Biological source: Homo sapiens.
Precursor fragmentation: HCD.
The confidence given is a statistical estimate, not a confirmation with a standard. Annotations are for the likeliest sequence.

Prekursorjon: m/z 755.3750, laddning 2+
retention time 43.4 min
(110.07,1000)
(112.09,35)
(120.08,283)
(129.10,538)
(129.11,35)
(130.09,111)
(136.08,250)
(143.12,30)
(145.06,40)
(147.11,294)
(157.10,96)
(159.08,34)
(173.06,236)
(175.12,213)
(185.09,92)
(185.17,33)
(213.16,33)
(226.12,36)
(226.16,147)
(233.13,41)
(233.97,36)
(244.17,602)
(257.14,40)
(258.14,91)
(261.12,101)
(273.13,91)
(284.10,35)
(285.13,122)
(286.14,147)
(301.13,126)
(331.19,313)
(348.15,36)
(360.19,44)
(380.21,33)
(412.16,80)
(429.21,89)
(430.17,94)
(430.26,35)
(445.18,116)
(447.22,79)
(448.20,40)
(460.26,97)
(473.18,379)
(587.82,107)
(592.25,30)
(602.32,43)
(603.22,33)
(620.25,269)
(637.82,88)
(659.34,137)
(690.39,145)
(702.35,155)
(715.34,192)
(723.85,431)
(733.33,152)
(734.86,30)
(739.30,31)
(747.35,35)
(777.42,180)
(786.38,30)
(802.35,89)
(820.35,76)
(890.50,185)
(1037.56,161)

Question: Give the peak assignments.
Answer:
147.11 y1 +K
244.17 y2 +P
331.19 y3 +S
430.26 y4 +V
690.39 y6 +PY
777.42 y7 +S
890.50 y8 +L
1037.56 y9 +F
587.82 y10 2+ +H
173.06 b1 +[Carbamyl]-E
473.18 b3 +YH
620.25 b4 +F
733.33 b5 +L
820.35 b6 +S
129.10 y1-H2O
130.09 y1-NH3
226.16 y2-H2O
380.21 y7-H2O 2+
802.35 b6-H2O
145.06 a1
445.18 a3
592.25 a4
157.10 int(SP-CO)
185.09 int(SP)
233.13 int(PY-CO)
257.14 int(HF-CO)
261.12 int(PY)
273.13 int(YH-CO)
285.13 int(HF)
301.13 int(YH)
348.15 int(SPY)
360.19 int(PYV)
447.22 int(SPYV)
448.20 int(YHF)
110.07 imm. H
120.08 imm. F
136.08 imm. Y

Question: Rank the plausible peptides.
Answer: [Carbamyl]-EYHFLSPYVSPK
Estimated confidence: near certain

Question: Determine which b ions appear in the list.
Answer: b1, b3, b4, b5 and b6.